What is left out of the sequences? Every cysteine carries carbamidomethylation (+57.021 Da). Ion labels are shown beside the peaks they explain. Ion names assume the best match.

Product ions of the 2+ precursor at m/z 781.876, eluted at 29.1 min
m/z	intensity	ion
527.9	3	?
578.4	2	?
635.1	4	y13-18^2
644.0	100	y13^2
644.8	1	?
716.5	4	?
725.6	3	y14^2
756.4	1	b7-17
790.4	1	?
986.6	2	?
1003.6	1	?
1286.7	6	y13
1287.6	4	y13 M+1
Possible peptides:
#1 IYPGENVGRGGDDTL - 90%
Formula: C66H103N19O25; Monoisotopic mass: 1561.7372 Da; Share of listed intensity explained: 89%; Protein: Large ribosomal subunit protein bL27 (rpmA, P05657); Species: Bacillus subtilis; Neutral mass: 1561.737 Da; Peptide ends: one end was not made by the enzyme; Residues whose order the peaks leave open: P3-L15

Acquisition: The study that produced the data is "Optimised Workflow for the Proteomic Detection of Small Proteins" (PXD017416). Species sampled: Bacillus subtilis subsp. subtilis str. 168. Recorded for this sample: strain: 168 trp+; material: cells (intracellular proteins); extract: Lys-C digest; method: LTQ Orbitrap Elite, CID. Fragmentation: CID. Fragments were measured at unit resolution, so match them within 0.5 m/z.